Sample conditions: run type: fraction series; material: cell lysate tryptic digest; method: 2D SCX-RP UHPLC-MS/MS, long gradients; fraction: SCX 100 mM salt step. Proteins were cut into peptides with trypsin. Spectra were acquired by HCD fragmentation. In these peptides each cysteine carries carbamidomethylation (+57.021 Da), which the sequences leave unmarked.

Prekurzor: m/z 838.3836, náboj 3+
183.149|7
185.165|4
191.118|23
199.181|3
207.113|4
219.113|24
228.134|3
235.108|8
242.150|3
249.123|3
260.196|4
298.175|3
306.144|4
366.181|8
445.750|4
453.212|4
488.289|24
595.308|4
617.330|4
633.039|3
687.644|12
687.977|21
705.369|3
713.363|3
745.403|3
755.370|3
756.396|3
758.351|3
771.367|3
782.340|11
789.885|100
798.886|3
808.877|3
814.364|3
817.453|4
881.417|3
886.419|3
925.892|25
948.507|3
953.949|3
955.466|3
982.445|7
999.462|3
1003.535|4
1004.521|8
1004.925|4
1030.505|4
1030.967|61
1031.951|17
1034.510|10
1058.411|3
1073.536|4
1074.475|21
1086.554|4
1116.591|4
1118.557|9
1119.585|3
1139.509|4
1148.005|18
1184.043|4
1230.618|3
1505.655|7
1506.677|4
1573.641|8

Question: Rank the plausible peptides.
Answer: FAFSPLSEEEEEDEQ(+0.98)KEPMLK (near certain, 99%)

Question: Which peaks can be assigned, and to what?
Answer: 260.196 -> y2 +LK; 488.289 -> y4 +PM; 617.330 -> y5 +E; 1505.655 -> y12; 925.892 -> y15(2+) +SEE; 982.445 -> y16(2+) +L; 1030.967 -> y17(2+) +P; 1074.475 -> y18(2+) +S; 1148.005 -> y19(2+) +F; 219.113 -> b2 +FA; 366.181 -> b3 +F; 453.212 -> b4 +S; 1139.509 -> y19-NH3(2+); 1004.925 -> b17-NH3(2+); 191.118 -> a2; 207.113 -> FS-CO internal; 235.108 -> FS internal; 298.175 -> SPL internal; 306.144 -> AFS internal

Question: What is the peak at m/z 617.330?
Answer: The peak at m/z 617.330 comes from y5, that is, the last 5 residues (EPMLK), charge 1+.

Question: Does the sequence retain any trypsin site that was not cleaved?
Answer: Missed sites: 1, after K16.

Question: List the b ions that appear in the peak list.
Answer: b2, b3 and b4.